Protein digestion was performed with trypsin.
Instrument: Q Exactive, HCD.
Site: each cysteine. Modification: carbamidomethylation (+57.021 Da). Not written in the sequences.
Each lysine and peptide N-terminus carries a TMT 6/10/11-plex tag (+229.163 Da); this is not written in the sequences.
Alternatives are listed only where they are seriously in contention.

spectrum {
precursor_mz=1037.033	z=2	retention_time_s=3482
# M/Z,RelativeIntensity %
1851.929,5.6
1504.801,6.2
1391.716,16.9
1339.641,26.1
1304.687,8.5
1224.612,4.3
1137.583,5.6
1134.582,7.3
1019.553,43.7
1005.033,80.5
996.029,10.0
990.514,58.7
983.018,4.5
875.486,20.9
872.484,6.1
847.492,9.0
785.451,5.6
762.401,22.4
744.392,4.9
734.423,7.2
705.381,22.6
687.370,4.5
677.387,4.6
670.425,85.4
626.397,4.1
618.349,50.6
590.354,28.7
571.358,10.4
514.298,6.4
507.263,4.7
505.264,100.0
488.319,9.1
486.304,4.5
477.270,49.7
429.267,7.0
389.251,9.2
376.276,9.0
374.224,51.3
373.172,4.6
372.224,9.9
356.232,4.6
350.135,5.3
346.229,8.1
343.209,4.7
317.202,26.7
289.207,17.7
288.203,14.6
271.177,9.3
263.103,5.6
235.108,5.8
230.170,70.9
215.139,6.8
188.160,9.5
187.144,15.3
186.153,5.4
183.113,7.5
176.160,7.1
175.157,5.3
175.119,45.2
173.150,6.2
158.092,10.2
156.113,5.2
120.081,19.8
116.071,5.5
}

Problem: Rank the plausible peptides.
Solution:
#1 SGMISGLDFSDVM[Oxidation]VTIR, near certain, 99%

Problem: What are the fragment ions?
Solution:
b3	505.264
y6-CH4SO	670.425
p-CH4SO^2	1005.033
intact tag	230.170
b8	990.514
b2	374.224
b4	618.349
a3	477.270
y1	175.119
y9-CH4SO	1019.553
a4	590.354
b1	317.202
b11	1339.641
b5	705.381
b6	762.401
b7	875.486
immonium F	120.081
a1	289.207
y13-CH4SO	1391.716
int. TI-CO	187.144
y2	288.203
y5-CH4SO	571.358
y1-NH3	158.092
y3-NH3	372.224
y2-NH3	271.177
y3	389.251
y4	488.319
a7	847.492
y12-CH4SO	1304.687
a2	346.229
y10-CH4SO	1134.582
y6	734.423
int. TI	215.139
y14-CH4SO	1504.801
y8-CH4SO	872.484
int. FS	235.108
y7-CH4SO	785.451
b9	1137.583
int. DF	263.103
int. DFS	350.135
b6-H2O	744.392
int. SGLD	373.172
a5	677.387
b5-H2O	687.370
b10	1224.612

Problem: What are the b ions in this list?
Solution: b1, b2, b3, b4, b5, b6, b7, b8, b9, b10 and b11.

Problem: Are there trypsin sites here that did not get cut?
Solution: Missed cleavages: none.

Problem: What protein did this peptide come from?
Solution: Electrogenic aspartate/glutamate antiporter SLC25A12, mitochondrial (Slc25a12, Q8BH59), residues 174 to 190.

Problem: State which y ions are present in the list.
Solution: y1, y2, y3, y4 and y6.